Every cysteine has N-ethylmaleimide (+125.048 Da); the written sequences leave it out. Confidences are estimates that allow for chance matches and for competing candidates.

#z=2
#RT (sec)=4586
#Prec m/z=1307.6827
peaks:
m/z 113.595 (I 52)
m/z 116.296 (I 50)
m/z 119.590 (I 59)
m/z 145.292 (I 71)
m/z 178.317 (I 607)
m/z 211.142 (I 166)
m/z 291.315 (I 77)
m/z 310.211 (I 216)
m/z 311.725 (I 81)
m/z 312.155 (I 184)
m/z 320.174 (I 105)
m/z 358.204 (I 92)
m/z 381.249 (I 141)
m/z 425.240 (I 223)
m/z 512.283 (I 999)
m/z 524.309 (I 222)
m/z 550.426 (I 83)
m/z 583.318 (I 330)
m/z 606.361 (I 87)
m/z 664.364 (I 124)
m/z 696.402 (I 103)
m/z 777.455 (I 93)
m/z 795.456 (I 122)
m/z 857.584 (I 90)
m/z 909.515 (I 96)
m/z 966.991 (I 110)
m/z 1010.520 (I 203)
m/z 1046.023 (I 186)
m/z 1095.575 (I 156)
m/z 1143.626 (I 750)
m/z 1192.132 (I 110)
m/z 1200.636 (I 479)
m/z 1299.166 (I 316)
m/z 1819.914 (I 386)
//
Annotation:
358.204: y3 +PNK
512.283: y5 +PG
583.318: y6 +A
696.402: y7 +L
909.515: y9 +NV
1143.626: y11 +PH
966.991: y18 2+
1010.520: y19 2+ +S
1046.023: y20 2+ +A
1095.575: y21 2+ +V
1200.636: y23 2+ +PI
312.155: b3 +DVP
425.240: b4 +I
524.309: b5 +V
795.456: b8 +ASI
1819.914: b17
1192.132: y23-NH3 2+
664.364: b7-H2O
777.455: b8-H2O
1299.166: precursor-NH3 2+
211.142: PI internal
310.211: VPI internal
381.249: PIVA internal
Leading candidate: DVPIVASIGNNDIYPHNVLAPGPNK
Confidence in the match: confident
Also possible: none
Modifications: none
Chemical formula: C117H184N32O36
Precursor error: -1.6 ppm
Explained intensity: 81%
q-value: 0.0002
Order not shown by the fragments: D1-V2, G9-Y14, P15-H16, P21-G22, P23-K25

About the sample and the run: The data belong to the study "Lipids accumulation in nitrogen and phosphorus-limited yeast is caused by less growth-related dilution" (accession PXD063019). Species listed for the study: Yarrowia lipolytica and Rhodotorula toruloides. The sample: strain: IFO0880; material: cells; method: label-free data-dependent acquisition, Orbitrap Fusion Lumos. Protein cleavage by trypsin. Fragmentation mode: HCD.